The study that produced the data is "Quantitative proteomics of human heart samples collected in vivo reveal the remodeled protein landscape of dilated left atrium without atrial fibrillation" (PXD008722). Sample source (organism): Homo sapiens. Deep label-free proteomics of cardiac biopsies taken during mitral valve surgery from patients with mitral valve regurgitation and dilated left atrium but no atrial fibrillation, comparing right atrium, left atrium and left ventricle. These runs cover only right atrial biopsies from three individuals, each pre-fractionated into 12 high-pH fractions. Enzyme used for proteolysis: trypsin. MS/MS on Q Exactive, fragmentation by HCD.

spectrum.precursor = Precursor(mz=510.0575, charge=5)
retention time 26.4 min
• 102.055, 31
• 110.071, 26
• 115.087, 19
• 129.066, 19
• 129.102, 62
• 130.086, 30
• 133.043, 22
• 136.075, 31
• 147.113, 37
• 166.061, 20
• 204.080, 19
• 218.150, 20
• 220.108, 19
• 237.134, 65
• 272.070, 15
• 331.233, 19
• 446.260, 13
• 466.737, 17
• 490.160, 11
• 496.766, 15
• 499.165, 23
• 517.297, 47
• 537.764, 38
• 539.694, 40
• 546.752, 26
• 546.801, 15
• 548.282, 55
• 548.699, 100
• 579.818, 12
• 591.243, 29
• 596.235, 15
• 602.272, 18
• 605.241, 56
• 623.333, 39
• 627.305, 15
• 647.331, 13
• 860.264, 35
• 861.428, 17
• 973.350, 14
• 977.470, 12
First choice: KNVLGHM[Oxidation]QQGGSPTPFDRNFATK (0.60)
Neutral mass: 2545.251 Da
Interpreted peaks:
147.113 → y1+
548.282 → y9++
647.331 → y11++
627.305 → b12++
129.102 → y1-H2O+
130.086 → y1-NH3+
110.071 → Imm-H